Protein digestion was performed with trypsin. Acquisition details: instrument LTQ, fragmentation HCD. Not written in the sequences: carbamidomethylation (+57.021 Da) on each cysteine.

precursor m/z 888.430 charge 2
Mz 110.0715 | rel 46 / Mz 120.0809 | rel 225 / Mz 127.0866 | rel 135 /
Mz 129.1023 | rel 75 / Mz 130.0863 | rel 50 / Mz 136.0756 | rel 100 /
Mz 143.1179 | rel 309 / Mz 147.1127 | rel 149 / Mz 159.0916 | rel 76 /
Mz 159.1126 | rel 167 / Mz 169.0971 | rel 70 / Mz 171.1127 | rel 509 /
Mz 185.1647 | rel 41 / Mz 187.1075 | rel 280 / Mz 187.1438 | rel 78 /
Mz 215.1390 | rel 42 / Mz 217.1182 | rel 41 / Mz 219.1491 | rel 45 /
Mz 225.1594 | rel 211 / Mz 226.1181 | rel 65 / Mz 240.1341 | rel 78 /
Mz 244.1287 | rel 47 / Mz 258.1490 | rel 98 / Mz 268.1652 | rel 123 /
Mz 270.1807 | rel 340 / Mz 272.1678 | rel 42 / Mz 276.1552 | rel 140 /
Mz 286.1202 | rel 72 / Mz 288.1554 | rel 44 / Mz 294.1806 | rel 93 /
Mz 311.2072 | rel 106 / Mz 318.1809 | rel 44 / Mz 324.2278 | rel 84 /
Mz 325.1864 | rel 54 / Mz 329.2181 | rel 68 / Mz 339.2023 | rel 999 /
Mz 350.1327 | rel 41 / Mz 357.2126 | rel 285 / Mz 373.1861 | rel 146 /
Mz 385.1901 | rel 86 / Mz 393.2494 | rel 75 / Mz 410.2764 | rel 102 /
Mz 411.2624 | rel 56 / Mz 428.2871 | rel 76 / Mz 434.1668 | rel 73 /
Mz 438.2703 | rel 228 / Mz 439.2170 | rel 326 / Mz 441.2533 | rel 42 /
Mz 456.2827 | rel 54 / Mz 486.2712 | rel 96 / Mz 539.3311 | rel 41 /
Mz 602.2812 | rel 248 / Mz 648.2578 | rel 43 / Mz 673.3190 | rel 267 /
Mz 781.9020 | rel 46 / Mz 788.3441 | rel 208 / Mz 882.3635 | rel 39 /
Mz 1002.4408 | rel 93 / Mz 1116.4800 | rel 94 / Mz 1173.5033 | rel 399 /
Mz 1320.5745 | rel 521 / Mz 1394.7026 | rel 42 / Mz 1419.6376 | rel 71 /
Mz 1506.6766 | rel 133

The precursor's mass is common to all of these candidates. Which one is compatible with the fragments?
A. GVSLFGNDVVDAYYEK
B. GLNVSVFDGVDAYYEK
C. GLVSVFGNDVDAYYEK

C. How many b and y ions does each candidate match? 9 for A, 7 for B and 16 for C.

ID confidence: high
Ion assignments: b4-H2O 339.2023 | y11 1320.5745 | b2 171.1127 | y10 1173.5033 | b3 270.1807 | y3 439.2170 | a2 143.1179 | b4 357.2126 | int(VS) 187.1075 | y5 673.3190 | y4 602.2812 | b5-H2O 438.2703 | imm(F) 120.0809 | y6 788.3441 | int(VS-CO) 159.1126 | y1 147.1127 | y2 276.1552 | y13 1506.6766 | imm(Y) 136.0756 | y9 1116.4800 | y8 1002.4408 | a5 428.2871 | y1-H2O 129.1023 | int(FGND) 434.1668 | y12 1419.6376 | int(VS-H2O) 169.0971 | a4 329.2181 | b5 456.2827 | y1-NH3 130.0863 | int(DAY) 350.1327